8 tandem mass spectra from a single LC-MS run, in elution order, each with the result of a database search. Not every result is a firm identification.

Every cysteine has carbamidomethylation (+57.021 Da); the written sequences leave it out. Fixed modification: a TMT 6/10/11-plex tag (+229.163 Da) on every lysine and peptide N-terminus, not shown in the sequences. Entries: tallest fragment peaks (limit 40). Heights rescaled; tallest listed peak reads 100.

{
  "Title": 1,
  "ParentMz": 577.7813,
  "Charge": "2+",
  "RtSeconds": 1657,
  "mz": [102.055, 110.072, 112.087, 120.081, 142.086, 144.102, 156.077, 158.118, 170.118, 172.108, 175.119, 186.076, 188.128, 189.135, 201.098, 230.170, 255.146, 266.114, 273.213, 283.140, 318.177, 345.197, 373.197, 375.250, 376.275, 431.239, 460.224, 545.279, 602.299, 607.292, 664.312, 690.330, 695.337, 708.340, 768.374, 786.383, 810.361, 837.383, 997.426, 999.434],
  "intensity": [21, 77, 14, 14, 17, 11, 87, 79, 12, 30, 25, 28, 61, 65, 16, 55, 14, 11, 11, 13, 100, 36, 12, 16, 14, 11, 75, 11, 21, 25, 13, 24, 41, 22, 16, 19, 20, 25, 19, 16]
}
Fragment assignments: 189.135 (y1); 318.177 (y2); 695.337 (y5); 810.361 (y6); 345.197 (b1); 460.224 (b2); 607.292 (b3); 708.340 (b4); 837.383 (b5); 172.108 (y1-NH3); 690.330 (b4-H2O); 102.055 (imm. E); 120.081 (imm. F); 230.170 (whole tag)
Leading candidate: DDFTEER(+14.02)
Est. probability: 45%
Lower-ranked matches: DDFTEE(+14.02)R [45%]
Positional isomers that this scan does not fully resolve.

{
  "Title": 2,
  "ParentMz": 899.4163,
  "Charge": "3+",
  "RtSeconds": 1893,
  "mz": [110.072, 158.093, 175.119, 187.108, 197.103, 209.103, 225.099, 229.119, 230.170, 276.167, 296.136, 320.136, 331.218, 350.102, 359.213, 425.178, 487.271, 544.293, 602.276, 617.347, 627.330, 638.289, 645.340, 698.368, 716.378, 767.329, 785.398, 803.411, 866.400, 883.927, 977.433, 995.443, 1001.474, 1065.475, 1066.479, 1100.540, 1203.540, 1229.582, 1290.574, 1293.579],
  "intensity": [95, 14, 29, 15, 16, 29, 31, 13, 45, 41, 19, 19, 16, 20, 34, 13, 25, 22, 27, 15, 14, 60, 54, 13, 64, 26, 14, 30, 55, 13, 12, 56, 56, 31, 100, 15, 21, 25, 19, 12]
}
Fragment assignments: 175.119 (y1); 276.167 (y2); 638.289 (y5); 767.329 (y6); 866.400 (y7); 995.443 (y8); 1066.479 (y9); 1203.540 (y10); 602.276 (y10 2+); 1290.574 (y11); 359.213 (b1); 487.271 (b2); 544.293 (b3); 645.340 (b4); 716.378 (b5); 803.411 (b6); 1065.475 (b8); 1293.579 (b10); 158.093 (y1-NH3); 977.433 (y8-H2O); 627.330 (b4-H2O); 698.368 (b5-H2O); 785.398 (b6-H2O); 1001.474 (b8-CH4SO); 1100.540 (b9-CH4SO); 1229.582 (b10-CH4SO); 331.218 (a1); 617.347 (a4); 197.103 (int SH-CO); 209.103 (int HA); 225.099 (int SH); 229.119 (int VE); 296.136 (int SHA); 350.102 (int SM(+15.99)D); 425.178 (int SHAE); 110.072 (imm. H); 230.170 (whole tag)
Leading candidate: EQGTASM(+15.99)DVELSHAEVEGSW(+31.99)TR
Est. probability: 85%
Lower-ranked matches: something unlisted [15%]
Chemical formula: C108[13C]4H175N30[15N]O44S; Precursor mass error: +1.3 ppm; Share of listed intensity explained: 96%; Stretches of unproven order: M7-D8, V9-E10, G18-W20

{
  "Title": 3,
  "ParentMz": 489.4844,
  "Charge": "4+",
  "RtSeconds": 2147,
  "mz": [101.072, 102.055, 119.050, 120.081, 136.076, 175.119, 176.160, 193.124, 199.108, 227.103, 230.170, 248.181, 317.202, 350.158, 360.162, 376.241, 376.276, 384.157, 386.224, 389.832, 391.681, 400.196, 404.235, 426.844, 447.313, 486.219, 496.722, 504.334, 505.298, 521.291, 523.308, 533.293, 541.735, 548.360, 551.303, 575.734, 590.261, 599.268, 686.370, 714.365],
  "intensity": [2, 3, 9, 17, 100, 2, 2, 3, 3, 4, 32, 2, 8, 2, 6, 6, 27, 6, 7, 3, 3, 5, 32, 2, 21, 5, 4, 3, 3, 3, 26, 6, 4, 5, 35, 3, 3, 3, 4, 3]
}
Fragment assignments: 376.276 (y1); 447.313 (y2); 548.360 (y3); 317.202 (b1); 404.235 (b2); 551.303 (b3); 714.365 (b4); 386.224 (b2-H2O); 533.293 (b3-H2O); 376.241 (a2); 523.308 (a3); 686.370 (a4); 199.108 (int PE-CO); 227.103 (int PE); 101.072 (imm. Q); 102.055 (imm. E); 120.081 (imm. F); 136.076 (imm. Y); 230.170 (whole tag)
Leading candidate: SSFYPEGDQETAK with a calcium ion in place of two protons (+37.947 Da); the site is not settled
Est. probability: 90%

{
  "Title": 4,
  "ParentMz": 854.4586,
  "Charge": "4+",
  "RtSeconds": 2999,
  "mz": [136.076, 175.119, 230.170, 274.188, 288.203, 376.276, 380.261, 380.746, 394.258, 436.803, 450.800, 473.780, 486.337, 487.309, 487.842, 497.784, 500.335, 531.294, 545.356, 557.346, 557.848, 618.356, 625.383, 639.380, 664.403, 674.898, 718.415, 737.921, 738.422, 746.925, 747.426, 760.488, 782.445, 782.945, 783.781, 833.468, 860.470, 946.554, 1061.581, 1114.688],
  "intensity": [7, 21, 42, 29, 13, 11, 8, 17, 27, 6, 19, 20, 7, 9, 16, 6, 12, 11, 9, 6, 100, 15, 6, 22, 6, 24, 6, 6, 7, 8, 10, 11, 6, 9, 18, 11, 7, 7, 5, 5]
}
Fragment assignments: 175.119 (y1); 274.188 (y2); 760.488 (y4); 380.746 (y4 2+); 946.554 (y6); 473.780 (y6 2+); 1061.581 (y7); 531.294 (y7 2+); 394.258 (b3 2+); 450.800 (b4 2+); 500.335 (b5 2+); 1114.688 (b6); 557.848 (b6 2+); 639.380 (b7 2+); 674.898 (b8 2+); 718.415 (b9 2+); 746.925 (b10 2+); 782.445 (b11 2+); 737.921 (b10-H2O 2+); 860.470 (b13-H2O 2+); 487.309 (int KE); 136.076 (imm. Y); 230.170 (whole tag); 738.422 (b10-H2O 2+ isotope); 747.426 (b10 2+ isotope); 782.945 (b11 2+ isotope)
Leading candidate: AKELVDYASGASSAVSELDDADKEVR via the M+2 peak
Est. probability: 99%
Chemical formula: C138[13C]12H245N34[15N]3O52; Share of listed intensity explained: 76%; Stretches of unproven order: A1-E3, S12-D19, A21-D22, K23-E24

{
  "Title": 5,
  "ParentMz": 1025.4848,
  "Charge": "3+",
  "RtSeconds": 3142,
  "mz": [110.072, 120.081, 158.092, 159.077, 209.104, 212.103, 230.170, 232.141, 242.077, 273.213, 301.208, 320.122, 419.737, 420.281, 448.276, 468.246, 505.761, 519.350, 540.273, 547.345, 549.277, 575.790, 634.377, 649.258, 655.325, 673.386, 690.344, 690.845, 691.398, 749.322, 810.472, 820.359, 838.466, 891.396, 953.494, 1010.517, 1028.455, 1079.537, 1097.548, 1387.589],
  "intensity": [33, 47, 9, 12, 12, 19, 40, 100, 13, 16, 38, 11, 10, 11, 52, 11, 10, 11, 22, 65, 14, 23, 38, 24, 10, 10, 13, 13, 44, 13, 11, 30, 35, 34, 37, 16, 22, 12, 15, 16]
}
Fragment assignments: 232.141 (y2); 301.208 (b1); 448.276 (b2); 547.345 (b3); 634.377 (b4); 691.398 (b5); 838.466 (b6); 953.494 (b7); 1010.517 (b8); 1097.548 (b9); 158.092 (y1-NH3); 649.258 (y5-NH3); 749.322 (y6-CH4SO); 820.359 (y7-CH4SO); 891.396 (y8-CH4SO); 1028.455 (y9-CH4SO); 1387.589 (y12-CH4SO); 673.386 (b5-H2O); 1079.537 (b9-H2O); 273.213 (a1); 420.281 (a2); 519.350 (a3); 810.472 (a6); 159.077 (int SA); 209.104 (int HA); 320.122 (int W(+31.99)T); 110.072 (imm. H); 120.081 (imm. F); 230.170 (whole tag)
Leading candidate: AFVSGFDGSAGTAIITEEHAAM(+15.99)W(+31.99)TDGR
Est. probability: 35%
Lower-ranked matches: something unlisted [65%]

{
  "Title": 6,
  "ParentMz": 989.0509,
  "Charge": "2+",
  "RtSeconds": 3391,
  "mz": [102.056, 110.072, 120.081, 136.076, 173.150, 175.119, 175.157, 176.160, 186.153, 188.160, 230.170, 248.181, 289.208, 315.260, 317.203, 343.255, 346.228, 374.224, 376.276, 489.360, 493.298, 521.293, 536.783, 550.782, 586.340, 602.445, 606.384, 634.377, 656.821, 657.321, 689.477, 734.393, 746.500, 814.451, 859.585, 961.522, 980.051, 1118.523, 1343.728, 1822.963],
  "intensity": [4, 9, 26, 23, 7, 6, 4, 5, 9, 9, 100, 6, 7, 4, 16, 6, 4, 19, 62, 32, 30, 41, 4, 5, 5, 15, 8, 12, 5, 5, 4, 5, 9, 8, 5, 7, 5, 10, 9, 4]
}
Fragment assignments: 376.276 (y1); 489.360 (y2); 602.445 (y3); 689.477 (y4); 746.500 (y5); 859.585 (y6); 1343.728 (y10); 317.203 (b1); 374.224 (b2); 521.293 (b3); 634.377 (b4); 1118.523 (b8); 289.208 (a1); 346.228 (a2); 493.298 (a3); 606.384 (a4); 980.051 (precursor-H2O 2+); 102.056 (imm. E); 120.081 (imm. F); 230.170 (whole tag)
Leading candidate: SGFIEED(-18.01)ELGSILK
Est. probability: 55%
Lower-ranked matches: SGFIEE(-18.01)DELGSILK [10%]; SGFIEEDE(-18.01)LGSILK [10%]; SGFIE(-18.01)EDELGSILK [10%]
Positional isomers that this scan does not fully resolve.

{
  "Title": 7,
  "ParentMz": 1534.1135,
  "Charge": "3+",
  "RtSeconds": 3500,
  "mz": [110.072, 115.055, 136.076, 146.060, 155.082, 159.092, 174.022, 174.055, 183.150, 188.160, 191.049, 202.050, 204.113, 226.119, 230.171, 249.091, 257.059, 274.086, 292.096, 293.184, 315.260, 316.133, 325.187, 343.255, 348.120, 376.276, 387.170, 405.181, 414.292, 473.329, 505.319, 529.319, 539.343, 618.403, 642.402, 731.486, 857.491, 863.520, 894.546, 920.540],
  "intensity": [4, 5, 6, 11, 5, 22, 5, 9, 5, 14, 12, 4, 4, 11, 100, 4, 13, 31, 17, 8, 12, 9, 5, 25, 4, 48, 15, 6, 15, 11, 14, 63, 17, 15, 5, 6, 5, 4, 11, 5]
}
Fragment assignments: 376.276 (y1); 539.343 (y2); 863.520 (y5); 920.540 (y6); 343.255 (b1); 414.292 (b2); 529.319 (b3); 642.402 (b4); 857.491 (b6); 315.260 (a1); 325.187 (int PQV); 136.076 (imm. Y); 230.171 (whole tag)
Leading candidate: IADISQVYTQNAEMRPLGCCMILIGIDEEQGPQVYK via the M+2 peak
Est. probability: 85%
Lower-ranked matches: something unlisted [15%]
Chemical formula: C194[13C]8H327N49[15N]2O62S4; Share of listed intensity explained: 53%; Stretches of unproven order: S5-Q6, V7-Q30, P32-V34

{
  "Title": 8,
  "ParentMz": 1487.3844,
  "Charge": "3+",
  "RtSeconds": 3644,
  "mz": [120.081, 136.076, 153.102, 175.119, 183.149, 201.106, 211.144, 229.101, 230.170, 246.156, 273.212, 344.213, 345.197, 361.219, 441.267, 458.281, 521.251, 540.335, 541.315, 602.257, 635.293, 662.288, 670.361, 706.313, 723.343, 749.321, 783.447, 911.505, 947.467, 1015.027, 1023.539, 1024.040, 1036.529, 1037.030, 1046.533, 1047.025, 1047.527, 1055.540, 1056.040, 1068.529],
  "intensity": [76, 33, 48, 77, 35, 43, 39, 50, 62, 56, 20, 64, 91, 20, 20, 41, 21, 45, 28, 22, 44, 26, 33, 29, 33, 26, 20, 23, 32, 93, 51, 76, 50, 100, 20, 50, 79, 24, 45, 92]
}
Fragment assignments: 175.119 (y1); 361.219 (y3); 521.251 (y4); 635.293 (y5); 344.213 (b1); 441.267 (b2); 540.335 (b3); 947.467 (b6); 120.081 (imm. F); 136.076 (imm. Y); 230.170 (whole tag)
Leading candidate: NPVYEDFN(+0.98)FTEAPMFTQPLVNTYAIAGYNATLNCSVR via the M+2 peak
Est. probability: 20%
Lower-ranked matches: NPVYEDFNFTEAPMFTQPLVN(+0.98)TYAIAGYNATLNCSVR via the M+2 peak [15%]; NPVYEDFNFTEAPMFTQPLVNTYAIAGYN(+0.98)ATLNCSVR via the M+2 peak [10%]; something unlisted [55%]

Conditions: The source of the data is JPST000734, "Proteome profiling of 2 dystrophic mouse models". Sample: Mus musculus. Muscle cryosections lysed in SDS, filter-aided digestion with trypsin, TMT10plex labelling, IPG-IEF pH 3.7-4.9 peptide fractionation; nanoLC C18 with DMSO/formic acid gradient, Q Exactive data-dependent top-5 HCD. Conditions of this sample: strain: C57BL/6 background; material: tibialis anterior muscle; health: mixed: healthy and Duchenne muscular dystrophy models; multiplexed genotypes: wild type, mdx, mdx52 (3 mice each); fraction: IEF fraction 28. Protease used: trypsin. For these measurements the instrument was Q Exactive and fragmentation was done by HCD.